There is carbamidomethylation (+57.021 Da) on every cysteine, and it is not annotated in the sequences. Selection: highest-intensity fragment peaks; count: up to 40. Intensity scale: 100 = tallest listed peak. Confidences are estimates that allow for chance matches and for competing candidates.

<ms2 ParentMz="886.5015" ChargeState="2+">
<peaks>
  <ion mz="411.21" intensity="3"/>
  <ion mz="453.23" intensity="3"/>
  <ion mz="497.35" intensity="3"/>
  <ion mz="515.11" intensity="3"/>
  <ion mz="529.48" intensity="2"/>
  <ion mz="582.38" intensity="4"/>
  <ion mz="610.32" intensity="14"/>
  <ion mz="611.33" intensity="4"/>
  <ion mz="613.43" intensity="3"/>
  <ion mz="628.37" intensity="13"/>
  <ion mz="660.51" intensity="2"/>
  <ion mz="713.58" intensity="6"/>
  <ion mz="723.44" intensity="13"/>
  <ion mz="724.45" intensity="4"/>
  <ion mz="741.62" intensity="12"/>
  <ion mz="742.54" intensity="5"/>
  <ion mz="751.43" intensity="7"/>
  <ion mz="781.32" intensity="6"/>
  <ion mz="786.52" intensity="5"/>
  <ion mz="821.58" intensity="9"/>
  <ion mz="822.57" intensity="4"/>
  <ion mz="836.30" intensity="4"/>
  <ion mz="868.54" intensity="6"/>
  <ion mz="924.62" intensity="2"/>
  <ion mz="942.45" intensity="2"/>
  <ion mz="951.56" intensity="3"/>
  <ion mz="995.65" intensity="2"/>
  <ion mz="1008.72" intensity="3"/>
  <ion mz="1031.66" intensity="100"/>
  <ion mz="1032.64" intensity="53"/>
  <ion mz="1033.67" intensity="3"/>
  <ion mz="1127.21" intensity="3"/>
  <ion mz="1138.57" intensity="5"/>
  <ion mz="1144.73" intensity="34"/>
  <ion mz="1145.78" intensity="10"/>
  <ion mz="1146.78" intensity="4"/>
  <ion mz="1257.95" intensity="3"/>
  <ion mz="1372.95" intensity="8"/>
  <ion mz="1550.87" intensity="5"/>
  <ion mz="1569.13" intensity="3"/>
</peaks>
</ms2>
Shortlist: {"SLAQDIIPLGFAQTIGK": "99%"}
PTMs: none | Theoretical neutral mass: 1770.9880 Da | Matched intensity: 81% | Bonds covered: 8 of 16 | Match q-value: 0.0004 | Precursor neutral mass: 1770.988 Da | Stretches of unproven order: S1-L2, A3-Q4, P8-L9, F11-I15, G16-K17
Annotated peaks:
* 1031.66 = y10
* 1032.64 = y10 iso1
* 1144.73 = y11
* 610.32 = b6-H2O
* 628.37 = b6
* 723.44 = b7-H2O
* 741.62 = b7
* 1145.78 = y11 iso1
* 821.58 = y8
* 1372.95 = y13
* 713.58 = a7
* 742.54 = b7 iso1
* 786.52 = y15 2+
* 1550.87 = b15-H2O
* 822.57 = y8 iso1
* 1257.95 = y12
* 1569.13 = b15
* 951.56 = b9
* 497.35 = b5-H2O
* 1008.72 = b10
* 529.48 = y5-NH3

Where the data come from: Source species: Populus tremula x Populus alba. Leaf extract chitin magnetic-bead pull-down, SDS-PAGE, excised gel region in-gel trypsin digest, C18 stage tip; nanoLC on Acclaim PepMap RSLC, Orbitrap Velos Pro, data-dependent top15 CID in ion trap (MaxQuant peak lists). Digestion: trypsin. Measurements were performed with LTQ Orbitrap Velos as the instrument. Expect fragment mass errors of up to 0.5 m/z.